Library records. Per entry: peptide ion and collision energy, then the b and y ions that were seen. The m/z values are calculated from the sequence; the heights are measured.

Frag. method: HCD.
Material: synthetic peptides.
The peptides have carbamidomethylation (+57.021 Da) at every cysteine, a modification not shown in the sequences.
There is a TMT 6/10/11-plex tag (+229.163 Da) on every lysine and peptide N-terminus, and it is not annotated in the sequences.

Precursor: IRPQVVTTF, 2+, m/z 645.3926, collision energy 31
166.086 21 y1
267.134 43 y2
343.254 4 b1
362.737 7 b4^2+
368.182 9 y3
412.271 18 b5^2+
461.805 57 b6^2+
467.250 2 y4
499.355 11 b2
512.329 90 b7^2+
562.853 100 b8^2+
596.408 1 b3
724.467 5 b4
791.430 4 y7
823.535 18 b5
922.604 53 b6
947.531 7 y8
1023.651 40 b7
1124.699 10 b8

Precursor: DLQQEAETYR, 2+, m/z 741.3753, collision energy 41
175.119 68 y1
338.182 16 y2
345.197 100 b1
439.230 35 y3
458.281 44 b2
568.273 6 y4
586.340 65 b3
639.310 34 y5
714.398 36 b4
768.352 10 y6
843.441 39 b5
896.411 11 y7
914.478 21 b6
1024.469 10 y8
1043.521 16 b7
1137.553 37 y9
1144.568 3 b8

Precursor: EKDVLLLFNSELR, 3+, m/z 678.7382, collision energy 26
175.119 14 y1
288.203 52 y2
358.739 4 b2^2+
359.213 2 b1
416.252 100 b3^2+
465.787 27 b4^2+
504.278 3 y4
522.329 36 b5^2+
578.871 49 b6^2+
618.321 7 y5
635.413 40 b7^2+
708.947 11 b8^2+
765.389 17 y6
765.968 8 b9^2+
809.484 4 b10^2+
838.501 2 y12^2+
874.006 21 b11^2+
878.473 11 y7
930.566 4 b4
991.557 8 y8
1043.650 1 b5
1104.641 5 y9
1203.710 10 y10

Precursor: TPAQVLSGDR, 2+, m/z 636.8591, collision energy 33
175.119 56 y1
331.218 92 b1
347.167 3 y3
434.199 7 y4
471.754 5 y9^2+
499.308 6 b3
547.283 5 y5
627.366 21 b4
646.352 7 y6
726.435 21 b5
774.410 5 y7
839.519 12 b6
845.448 4 y8
926.551 7 b7
942.500 100 y9
1098.599 23 b9

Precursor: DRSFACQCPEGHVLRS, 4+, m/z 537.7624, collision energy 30
106.050 3 y1
251.153 4 b2^2+
262.151 4 y2
306.185 40 y5^2+
334.696 54 y6^2+
345.197 8 b1
375.235 36 y3
403.722 10 b5^2+
447.743 31 y8^2+
474.303 63 y4
483.737 25 b6^2+
527.759 7 y9^2+
547.766 80 b7^2+
549.917 39 y14^3+
558.915 32 b12^3+
591.938 6 b13^3+
611.362 21 y5
627.781 100 b8^2+
668.384 51 y6
671.803 4 y11^2+
740.829 43 b10^2+
769.340 53 b11^2+
797.426 10 y7
837.869 4 b12^2+
894.479 24 y8

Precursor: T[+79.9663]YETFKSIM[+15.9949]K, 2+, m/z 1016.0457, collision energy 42
376.276 100 y1
411.184 19 b1
523.311 10 y2
636.395 5 y3
703.290 7 b3
723.427 8 y4

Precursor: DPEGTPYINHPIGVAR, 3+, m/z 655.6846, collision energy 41
175.119 28 y1
246.156 5 y2
306.695 3 y6^2+
345.197 51 b1
375.224 2 y7^2+
402.246 18 y4
432.246 1 y8^2+
442.250 8 b2
515.330 13 y5
571.292 25 b3
612.383 100 y6
628.314 29 b4
729.362 59 b5
749.442 17 y7
826.414 3 b6
863.485 21 y8
976.569 7 y9
989.478 23 b7
1102.562 4 b8
1139.632 4 y10
1216.605 6 b9
1236.685 5 y11

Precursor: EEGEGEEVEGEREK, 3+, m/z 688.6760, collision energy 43
331.213 71 y3^2+
359.213 58 b1
376.276 54 y1
395.735 3 y4^2+
424.245 100 y5^2+
488.255 47 b2
488.767 10 y6^2+
505.318 54 y2
538.301 43 y7^2+
545.277 28 b3
602.822 21 y8^2+
661.419 6 y3
674.319 50 b4
695.854 31 y10^2+
731.341 43 b5
760.375 6 y11^2+
788.886 24 y12^2+
847.484 12 y5
853.408 28 y13^2+
860.383 72 b6
976.526 13 y6
989.426 67 b7
1075.594 7 y7
1088.495 12 b8
1204.637 6 y8
1217.537 12 b9
1390.701 6 y10
1576.765 3 y12

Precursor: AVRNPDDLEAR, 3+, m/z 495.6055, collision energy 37
175.119 34 y1
246.156 90 y2
278.692 29 b3^2+
301.207 13 b1
335.714 19 b4^2+
375.199 8 y3
384.240 2 b5^2+
400.276 16 b2
408.198 8 y7^2+
441.753 32 b6^2+
488.283 42 y4
499.267 100 b7^2+
543.270 1 y9^2+
555.809 18 b8^2+
556.377 3 b3
592.805 3 y10^2+
603.310 35 y5
620.330 47 b9^2+
655.849 9 b10^2+
670.420 1 b4
718.337 15 y6
815.389 24 y7
929.432 7 y8
997.526 2 b7
1085.533 2 y9
1110.610 1 b8